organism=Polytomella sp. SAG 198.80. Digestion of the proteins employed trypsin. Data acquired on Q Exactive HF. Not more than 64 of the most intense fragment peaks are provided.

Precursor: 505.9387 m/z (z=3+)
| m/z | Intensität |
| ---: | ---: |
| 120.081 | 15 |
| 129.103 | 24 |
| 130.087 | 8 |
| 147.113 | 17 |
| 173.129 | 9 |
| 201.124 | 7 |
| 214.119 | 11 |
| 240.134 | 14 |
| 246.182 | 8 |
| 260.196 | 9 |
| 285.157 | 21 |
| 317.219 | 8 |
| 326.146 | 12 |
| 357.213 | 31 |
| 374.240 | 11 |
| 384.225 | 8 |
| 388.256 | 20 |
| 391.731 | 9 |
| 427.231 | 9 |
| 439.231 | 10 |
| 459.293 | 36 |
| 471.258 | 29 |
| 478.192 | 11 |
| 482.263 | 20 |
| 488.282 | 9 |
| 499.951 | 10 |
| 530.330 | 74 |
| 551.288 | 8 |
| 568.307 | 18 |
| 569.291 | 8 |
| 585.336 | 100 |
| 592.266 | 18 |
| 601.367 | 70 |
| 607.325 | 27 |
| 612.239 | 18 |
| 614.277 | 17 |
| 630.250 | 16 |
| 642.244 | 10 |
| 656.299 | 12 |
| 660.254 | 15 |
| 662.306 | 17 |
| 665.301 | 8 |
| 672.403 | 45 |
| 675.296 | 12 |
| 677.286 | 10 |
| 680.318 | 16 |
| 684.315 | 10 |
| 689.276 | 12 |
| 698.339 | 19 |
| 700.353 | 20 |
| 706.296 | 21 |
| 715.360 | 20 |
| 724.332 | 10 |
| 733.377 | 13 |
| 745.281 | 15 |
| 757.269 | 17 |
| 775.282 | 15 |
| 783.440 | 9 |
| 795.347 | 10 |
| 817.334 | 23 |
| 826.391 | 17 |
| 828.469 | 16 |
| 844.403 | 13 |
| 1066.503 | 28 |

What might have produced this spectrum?
EKLESEQAAAAAAVK
Chance of being right: 99%

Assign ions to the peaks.
129.103: y1-H2O, 130.087: y1-NH3, 147.113: y1, 214.119: int. AAA, 240.134: b2-H2O, 246.182: y2, 285.157: int. AAAA, 317.219: y3, 388.256: y4, 459.293: y5, 482.263: b4-H2O, 530.330: y6, 569.291: b5-H2O, 601.367: y7, 672.403: y8, 698.339: b6-H2O, 783.440: y9-NH3, 826.391: b7-H2O, 844.403: b7